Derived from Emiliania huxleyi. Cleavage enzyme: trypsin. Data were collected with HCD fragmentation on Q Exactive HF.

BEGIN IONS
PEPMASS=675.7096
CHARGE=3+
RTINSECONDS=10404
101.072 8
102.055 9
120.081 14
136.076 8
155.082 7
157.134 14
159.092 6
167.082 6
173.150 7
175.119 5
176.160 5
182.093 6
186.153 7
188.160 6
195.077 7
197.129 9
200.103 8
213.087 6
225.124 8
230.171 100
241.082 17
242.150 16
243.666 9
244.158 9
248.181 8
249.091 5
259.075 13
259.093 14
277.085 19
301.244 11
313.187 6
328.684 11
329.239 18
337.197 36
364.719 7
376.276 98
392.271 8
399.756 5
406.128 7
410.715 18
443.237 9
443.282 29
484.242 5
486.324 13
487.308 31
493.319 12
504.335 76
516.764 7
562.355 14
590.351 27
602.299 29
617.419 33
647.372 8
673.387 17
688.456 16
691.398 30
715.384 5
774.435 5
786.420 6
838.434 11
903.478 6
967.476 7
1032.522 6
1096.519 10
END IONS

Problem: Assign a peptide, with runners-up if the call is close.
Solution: [TMT6plex]-VNFTM[Oxidation]EELQAIQK[TMT6plex] (99%)

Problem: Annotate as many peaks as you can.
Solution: 101.072 -> imm. Q, 102.055 -> imm. E, 120.081 -> imm. F, 200.103 -> int(QA), 230.171 -> tag ion, 241.082 -> int(EE-H2O), 242.150 -> int(LQ), 244.158 -> y2-NH3++, 249.091 -> int(TM[Oxidation]), 259.075 -> int(M[Oxidation]E-H2O), 259.093 -> int(EE), 277.085 -> int(M[Oxidation]E), 301.244 -> a1, 313.187 -> int(LQA), 329.239 -> b1, 376.276 -> y1, 406.128 -> int(M[Oxidation]EE), 443.282 -> b2, 486.324 -> y2-H2O, 487.308 -> y2-NH3, 504.335 -> y2, 562.355 -> a3, 590.351 -> b3, 617.419 -> y3, 673.387 -> b4-H2O, 688.456 -> y4, 691.398 -> b4, 774.435 -> b5-CH4SO, 838.434 -> b5, 903.478 -> b6-CH4SO, 967.476 -> b6, 1032.522 -> b7-CH4SO, 1096.519 -> b7